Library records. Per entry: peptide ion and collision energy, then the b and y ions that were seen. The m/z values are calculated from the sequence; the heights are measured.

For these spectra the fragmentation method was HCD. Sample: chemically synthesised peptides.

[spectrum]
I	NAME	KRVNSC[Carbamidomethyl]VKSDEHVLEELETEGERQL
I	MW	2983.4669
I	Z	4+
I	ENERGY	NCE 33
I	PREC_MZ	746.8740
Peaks
132.102 5 y(1)+
260.160 3 y(2)+
285.203 3 b(2)+
373.192 9 b(6)++
416.262 17 y(3)+
416.712 5 y(7)++
422.727 6 b(7)++
480.905 96 b(12)+++
481.233 67 y(8)++
486.774 8 b(8)++
498.315 3 b(4)+
513.928 63 b(13)+++
530.290 3 b(9)++
545.304 9 y(4)+
551.623 32 b(14)+++
587.803 17 b(10)++
594.637 71 b(15)+++
602.326 84 y(5)+
637.651 98 b(16)+++
652.325 18 b(11)++
675.346 20 b(17)+++
714.350 6 y(18)+++
718.360 10 b(18)+++
720.854 100 b(12)++
731.368 44 y(6)+
745.377 3 b(6)+
747.373 31 y(19)+++
752.043 2 b(19)+++
770.388 55 b(13)++
826.930 21 b(14)++
832.416 75 y(7)+
844.446 11 b(7)+
891.452 17 b(15)++
909.112 1 b(23)+++
955.973 32 b(16)++
961.458 47 y(8)+
963.458 4 y(16)++
972.541 2 b(8)+
1012.515 14 b(17)++
1074.543 15 y(9)+
1077.036 8 b(18)++
1174.600 3 b(10)+
1203.585 8 y(10)+
1332.628 7 y(11)+
1445.712 1 y(12)+

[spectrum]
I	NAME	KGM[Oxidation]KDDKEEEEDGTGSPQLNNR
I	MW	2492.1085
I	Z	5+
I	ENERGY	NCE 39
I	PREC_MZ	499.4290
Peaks
167.083 2 b(3)++
175.119 19 y(1)+
186.124 1 b(2)+
258.648 1 y(4)++
289.162 11 y(2)+
333.159 3 b(3)+
371.204 26 y(6)++
403.205 65 y(3)+
410.205 3 b(7)++
445.863 1 b(11)+++
461.254 3 b(4)+
474.726 3 b(8)++
484.205 4 b(12)+++
503.212 2 b(13)+++
516.289 100 y(4)+
539.248 5 b(9)++
576.281 3 b(5)+
603.769 7 b(10)++
644.347 36 y(5)+
668.290 9 b(11)++
691.308 6 b(6)+
725.804 6 b(12)++
741.400 16 y(6)+
754.315 8 b(13)++
804.838 2 b(14)++
819.403 2 b(7)+
833.349 5 b(15)++
885.454 1 y(8)+

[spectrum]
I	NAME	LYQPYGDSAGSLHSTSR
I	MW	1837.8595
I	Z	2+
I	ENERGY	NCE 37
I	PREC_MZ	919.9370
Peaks
175.119 20 y(1)+
262.151 13 y(2)+
277.155 44 b(2)+
363.199 16 y(3)+
405.213 14 b(3)+
422.717 3 y(8)++
450.231 53 y(4)+
458.236 4 y(9)++
501.752 7 y(10)++
502.266 4 b(4)+
559.265 3 y(11)++
587.290 47 y(5)+
587.776 9 y(12)++
669.308 10 y(13)++
700.374 18 y(6)+
717.834 15 y(14)++
787.406 15 y(7)+
844.427 59 y(8)+
915.464 30 y(9)+
1002.496 97 y(10)+
1117.523 17 y(11)+
1139.500 2 b(11)+
1174.545 67 y(12)+
1337.608 35 y(13)+
1434.661 100 y(14)+
1562.719 1 y(15)+

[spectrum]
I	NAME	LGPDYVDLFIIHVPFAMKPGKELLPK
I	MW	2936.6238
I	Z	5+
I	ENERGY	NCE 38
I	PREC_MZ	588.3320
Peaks
147.113 15 y(1)+
171.113 7 b(2)+
244.166 100 y(2)+
262.169 3 y(7)+++
268.166 2 b(3)+
357.250 8 y(3)+
364.239 33 y(6)++
383.193 17 b(4)+
441.276 22 y(8)++
470.334 5 y(4)+
485.951 7 y(13)+++
505.324 4 y(9)++
546.256 28 b(5)+
564.660 5 y(15)+++
570.844 2 y(10)++
602.355 4 y(16)+++
606.363 5 y(11)++
640.050 1 y(17)+++
645.324 5 b(6)+
679.897 5 y(12)++
689.073 3 y(18)+++
692.369 1 b(12)++
727.471 2 y(6)+
728.423 31 y(13)++
760.351 15 b(7)+
777.957 10 y(14)++
784.493 5 y(7)+
846.487 5 y(15)++
873.435 2 b(8)+
881.545 41 y(8)+
903.029 2 y(16)++
1009.640 5 y(9)+
1020.504 1 b(9)+
1140.681 3 y(10)+
1211.718 3 y(11)+
1358.786 1 y(12)+
1455.839 12 y(13)+

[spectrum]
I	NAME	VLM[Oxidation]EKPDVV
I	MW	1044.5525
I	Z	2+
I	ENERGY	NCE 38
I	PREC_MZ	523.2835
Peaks
118.086 82 y(1)+
213.160 81 b(2)+
217.155 26 y(2)+
360.195 26 b(3)+
415.210 10 b(7)++
429.234 100 y(4)+
473.749 7 y(8)++
489.238 12 b(4)+
557.329 47 y(5)+
686.372 30 y(6)+
829.412 47 b(7)+
833.407 82 y(7)+
928.481 5 b(8)+
946.491 13 y(8)+

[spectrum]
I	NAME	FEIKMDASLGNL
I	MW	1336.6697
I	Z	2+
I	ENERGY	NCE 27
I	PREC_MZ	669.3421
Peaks
132.102 33 y(1)+
246.145 56 y(2)+
277.118 100 b(2)+
303.166 35 y(3)+
390.202 19 b(3)+
461.721 13 b(8)++
546.773 17 b(10)++
603.795 25 b(11)++
649.338 13 b(5)+
764.365 22 b(6)+
835.402 40 b(7)+
922.434 89 b(8)+
948.482 20 y(9)+
1035.518 71 b(9)+
1061.566 46 y(10)+
1092.539 78 b(10)+
1206.582 24 b(11)+

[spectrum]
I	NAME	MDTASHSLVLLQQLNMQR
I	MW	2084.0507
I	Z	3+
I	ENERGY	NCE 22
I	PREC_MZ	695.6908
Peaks
175.119 14 y(1)+
247.075 6 b(2)+
274.634 1 y(4)++
303.178 18 y(2)+
331.176 2 y(5)++
348.122 2 b(3)+
395.205 11 y(6)++
422.187 3 b(8)++
434.218 23 y(3)+
459.235 26 y(7)++
471.721 16 b(9)++
515.777 24 y(8)++
528.263 48 b(10)++
548.261 88 y(4)+
572.319 12 y(9)++
584.805 42 b(11)++
621.853 1 y(10)++
643.250 2 b(6)+
648.834 34 b(12)++
661.345 87 y(5)+
712.864 60 b(13)++
730.282 3 b(7)+
769.406 26 b(14)++
789.404 95 y(6)+
826.427 8 b(15)++
833.956 2 y(14)++
843.367 17 b(8)+
869.475 2 y(15)++
891.948 14 b(16)++
917.462 85 y(7)+
919.999 7 y(16)++
942.435 73 b(9)+
955.977 4 b(17)++
977.512 6 y(17)++
1030.546 21 y(8)+
1055.519 100 b(10)+
1143.630 6 y(9)+
1168.603 45 b(11)+
1296.662 14 b(12)+
1424.720 3 b(13)+

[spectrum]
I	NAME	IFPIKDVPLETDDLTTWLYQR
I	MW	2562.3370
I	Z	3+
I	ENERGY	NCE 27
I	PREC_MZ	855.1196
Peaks
175.119 21 y(1)+
261.160 53 b(2)+
303.178 27 y(2)+
466.241 83 y(3)+
471.297 8 b(4)+
579.325 65 y(4)+
714.419 8 b(6)+
742.388 22 b(13)++
765.404 80 y(5)+
813.487 29 b(7)+
849.453 27 b(15)++
866.452 85 y(6)+
875.936 14 y(14)++
967.500 100 y(7)+
1023.624 21 b(9)+
1080.584 19 y(8)+
1152.099 59 y(19)++
1195.611 24 y(9)+
1411.685 11 y(11)+
1483.768 14 b(13)+
1596.852 8 b(14)+

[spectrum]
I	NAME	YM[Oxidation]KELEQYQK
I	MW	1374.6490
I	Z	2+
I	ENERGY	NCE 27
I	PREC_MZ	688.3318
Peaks
147.113 18 y(1)+
275.171 14 y(2)+
311.106 45 b(2)+
438.235 17 y(3)+
439.201 10 b(3)+
469.718 2 b(7)++
533.282 42 y(8)++
551.250 4 b(8)++
566.293 21 y(4)+
568.244 16 b(4)+
606.800 45 y(9)++
615.279 6 b(9)++
681.328 14 b(5)+
695.336 26 y(5)+
808.420 37 y(6)+
810.370 13 b(6)+
937.463 56 y(7)+
1065.557 100 y(8)+
1101.492 10 b(8)+
1229.551 9 b(9)+

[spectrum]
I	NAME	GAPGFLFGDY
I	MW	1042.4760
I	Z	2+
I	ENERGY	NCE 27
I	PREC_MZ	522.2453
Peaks
129.066 7 b(2)+
182.081 100 y(1)+
297.108 21 y(2)+
354.130 18 y(3)+
430.208 16 b(5)+
501.198 19 y(4)+
543.293 19 b(6)+
614.282 10 y(5)+
915.425 10 y(8)+

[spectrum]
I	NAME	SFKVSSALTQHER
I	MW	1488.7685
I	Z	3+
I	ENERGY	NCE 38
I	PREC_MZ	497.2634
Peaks
175.119 42 y(1)+
221.114 10 y(3)++
235.108 10 b(2)+
285.143 2 y(4)++
304.162 25 y(2)+
335.667 14 y(5)++
363.203 3 b(3)+
392.209 11 y(6)++
427.728 10 y(7)++
441.220 60 y(3)+
461.256 1 b(9)++
462.271 13 b(4)+
471.244 11 y(8)++
514.760 20 y(9)++
549.303 4 b(5)+
564.294 6 y(10)++
569.279 49 y(4)+
628.341 11 y(11)++
636.335 4 b(6)+
670.327 100 y(5)+
707.372 14 b(7)+
783.411 32 y(6)+
820.456 3 b(8)+
854.448 17 y(7)+
941.480 16 y(8)+
1028.512 30 y(9)+
1127.580 7 y(10)+

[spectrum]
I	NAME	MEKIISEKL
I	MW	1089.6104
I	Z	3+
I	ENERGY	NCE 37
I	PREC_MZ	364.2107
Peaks
132.102 16 y(1)+
260.197 100 y(2)+
261.090 13 b(2)+
389.185 6 b(3)+
389.239 10 y(3)+
476.271 48 y(4)+
502.269 22 b(4)+
589.356 16 y(5)+
702.440 4 y(6)+

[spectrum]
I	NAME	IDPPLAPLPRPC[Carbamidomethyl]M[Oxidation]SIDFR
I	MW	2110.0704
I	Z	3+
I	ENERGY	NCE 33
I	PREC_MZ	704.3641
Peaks
175.119 14 y(1)+
229.118 8 b(2)+
322.187 100 y(2)+
326.171 1 b(3)+
423.224 2 b(4)+
647.805 16 y(10)++
704.347 51 y(11)++
752.874 61 y(12)++
781.397 35 b(14)++
788.392 33 y(13)++
844.934 21 y(14)++
893.461 47 y(15)++
941.987 16 y(16)++
1197.550 2 y(9)+

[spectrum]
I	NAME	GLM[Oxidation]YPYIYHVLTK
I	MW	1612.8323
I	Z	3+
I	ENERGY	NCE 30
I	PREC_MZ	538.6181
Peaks
147.113 13 y(1)+
171.113 32 b(2)+
248.160 15 y(2)+
299.190 4 y(5)++
318.148 26 b(3)+
361.245 10 y(3)+
380.721 5 y(6)++
437.263 3 y(7)++
460.313 11 y(4)+
481.212 1 b(4)+
518.795 10 y(8)++
567.321 100 y(9)++
578.264 2 b(5)+
597.372 18 y(5)+
648.853 42 y(10)++
722.371 17 y(11)++
741.328 1 b(6)+
760.435 37 y(6)+
873.519 28 y(7)+
1036.583 24 y(8)+
1133.635 50 y(9)+